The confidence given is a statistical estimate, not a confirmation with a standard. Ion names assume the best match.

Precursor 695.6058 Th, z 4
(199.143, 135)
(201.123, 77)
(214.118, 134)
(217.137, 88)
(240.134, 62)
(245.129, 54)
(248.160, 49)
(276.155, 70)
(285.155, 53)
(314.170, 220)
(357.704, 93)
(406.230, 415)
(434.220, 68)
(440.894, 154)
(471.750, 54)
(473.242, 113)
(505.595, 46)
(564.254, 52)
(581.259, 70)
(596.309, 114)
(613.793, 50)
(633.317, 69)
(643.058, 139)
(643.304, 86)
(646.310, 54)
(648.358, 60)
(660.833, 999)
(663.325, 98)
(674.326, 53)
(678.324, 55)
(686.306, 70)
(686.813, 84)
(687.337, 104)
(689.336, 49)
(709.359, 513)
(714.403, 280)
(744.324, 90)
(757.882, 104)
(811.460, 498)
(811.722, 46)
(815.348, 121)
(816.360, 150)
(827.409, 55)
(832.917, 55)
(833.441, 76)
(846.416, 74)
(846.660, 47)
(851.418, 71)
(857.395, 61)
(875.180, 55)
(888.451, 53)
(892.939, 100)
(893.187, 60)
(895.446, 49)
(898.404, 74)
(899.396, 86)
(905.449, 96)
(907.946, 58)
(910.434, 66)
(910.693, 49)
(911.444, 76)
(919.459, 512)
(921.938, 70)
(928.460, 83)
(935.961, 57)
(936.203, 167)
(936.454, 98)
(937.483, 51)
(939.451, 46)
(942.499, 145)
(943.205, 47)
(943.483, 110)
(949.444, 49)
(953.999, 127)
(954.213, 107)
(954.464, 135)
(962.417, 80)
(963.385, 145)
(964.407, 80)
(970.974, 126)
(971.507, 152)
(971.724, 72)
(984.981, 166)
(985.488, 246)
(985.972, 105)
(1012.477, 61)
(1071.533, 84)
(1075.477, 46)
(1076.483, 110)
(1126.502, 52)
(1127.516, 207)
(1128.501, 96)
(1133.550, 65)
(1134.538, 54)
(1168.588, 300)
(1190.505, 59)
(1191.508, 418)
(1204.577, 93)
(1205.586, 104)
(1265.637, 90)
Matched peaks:
714.403	y5
357.704	y5^2
811.460	y6 +P
406.230	y6^2
942.499	y7 +M
471.750	y7^2
1071.533	y8 +E
1168.588	y9 +P
1265.637	y10 +P
633.317	y10^2
596.309	b11^2
660.833	b12^2 +E
440.894	b12^3
709.359	b13^2 +P
473.242	b13^3
757.882	b14^2 +P
505.595	b14^3
919.459	b17^2 +PPE
984.981	b18^2 +M
689.336	b19^3 +P
846.416	b16-NH3^2
985.488	b18^2 iso1
Call: VPDRGGRPNEIEPPPPEMPPWQKR (fairly confident)
Monoisotopic mass: 2778.4024 Da | Precursor error: -3.0 ppm | Cleavages seen: 9 of 23 | Neutral mass: 2778.394 Da
Probable second peptide in the scan: VVDLM[+15.9949]AYM[+15.9949]ASKE (2+), giving b2 199.143, y2 276.155, b3 314.170, y4 434.220, y5 581.259, y6 744.324, y9 1075.477, y10 1190.505

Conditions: The sample under study is from Mus musculus. The peptides come from proteins digested with trypsin. MS instrument: Q Exactive HF-X | fragmentation: HCD.